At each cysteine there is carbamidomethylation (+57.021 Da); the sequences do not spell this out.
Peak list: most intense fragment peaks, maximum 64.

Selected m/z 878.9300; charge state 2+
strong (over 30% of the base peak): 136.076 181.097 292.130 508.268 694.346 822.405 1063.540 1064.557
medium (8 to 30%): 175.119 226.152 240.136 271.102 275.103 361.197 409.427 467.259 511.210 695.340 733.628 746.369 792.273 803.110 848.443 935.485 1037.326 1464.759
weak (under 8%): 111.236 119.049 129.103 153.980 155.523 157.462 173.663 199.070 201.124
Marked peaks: 136.076: immonium Y, 175.119: y1, 201.124: internal SI, 275.103: b2-NH3, 292.130: b2, 361.197: y2, 508.268: y3, 694.346: y4, 822.405: y5, 935.485: y6, 1063.540: y7, 1464.759: y11
Assignment: YQSNSIQIQWFWR selected as M+1
Confidence in the match: tentative, 55%
Not ruled out: YQSN[+0.9840]SIQIQWFWR - speculative, 35%
Either deamidation, or the instrument picked a heavier isotope.
Protein's organism: Homo sapiens

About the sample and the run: Taxon: Homo sapiens. For digestion, trypsin was used. Fragmented by HCD.